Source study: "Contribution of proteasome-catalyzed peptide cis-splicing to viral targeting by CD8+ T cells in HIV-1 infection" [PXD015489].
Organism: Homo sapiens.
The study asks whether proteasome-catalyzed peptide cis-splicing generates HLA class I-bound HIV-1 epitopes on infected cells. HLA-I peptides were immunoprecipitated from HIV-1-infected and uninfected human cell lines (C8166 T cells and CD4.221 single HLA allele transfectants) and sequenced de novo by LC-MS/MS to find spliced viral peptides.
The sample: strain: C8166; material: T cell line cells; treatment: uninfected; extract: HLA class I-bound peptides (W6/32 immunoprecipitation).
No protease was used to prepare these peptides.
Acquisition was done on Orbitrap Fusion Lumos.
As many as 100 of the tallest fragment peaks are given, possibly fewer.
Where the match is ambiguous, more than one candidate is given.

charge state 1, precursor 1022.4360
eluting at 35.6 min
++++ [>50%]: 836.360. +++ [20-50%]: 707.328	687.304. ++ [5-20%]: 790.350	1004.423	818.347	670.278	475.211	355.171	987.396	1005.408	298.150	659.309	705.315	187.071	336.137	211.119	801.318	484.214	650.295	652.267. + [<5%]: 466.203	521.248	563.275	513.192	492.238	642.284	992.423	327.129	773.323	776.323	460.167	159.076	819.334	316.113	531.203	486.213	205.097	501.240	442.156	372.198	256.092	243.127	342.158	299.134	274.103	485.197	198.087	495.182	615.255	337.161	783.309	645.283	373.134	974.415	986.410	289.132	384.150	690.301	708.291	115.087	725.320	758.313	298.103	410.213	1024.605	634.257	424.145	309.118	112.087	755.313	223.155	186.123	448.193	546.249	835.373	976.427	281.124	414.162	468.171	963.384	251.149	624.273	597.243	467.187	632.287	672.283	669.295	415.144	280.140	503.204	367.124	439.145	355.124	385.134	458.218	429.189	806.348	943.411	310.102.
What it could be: {"GEEGSARMW": "firm, 99%"}
Modified residues: none | Formula: C42H63N13O15S | Calculated mass: 1021.4287 Da | Error: -0.0 ppm | Explained intensity: 43% | Cleavages seen: 7 of 8 | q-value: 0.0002 | Source protein: Cytochrome c oxidase subunit 6A1, mitochondrial (COX6A1, P12074) | Residues: 30-38 | Taxon: Homo sapiens | Observed mass: 1021.429 Da
Explained peaks:
R-NH3 immonium 112.09
a(2) 159.08
b(2) 187.07
y(1) 205.10
internal EGS-H2O 256.09
internal EGS 274.10
b(3) 316.11
y(2) 336.14
b(4)-H2O 355.12
internal GSAR 372.20
b(4) 373.13
b(5)-H2O 442.16
b(5) 460.17
y(3) 492.24
b(6)-H2O 513.19
b(6) 531.20
y(4)-NH3 546.25
y(4) 563.28
a(7) 659.31
b(7)-H2O 669.30
b(7)-NH3 670.28
b(7) 687.30
y(6)-NH3 690.30
y(6) 707.33
a(8) 790.35
b(8)-NH3 801.32
b(8) 818.35
p-H2O 1004.42
p-NH3 1005.41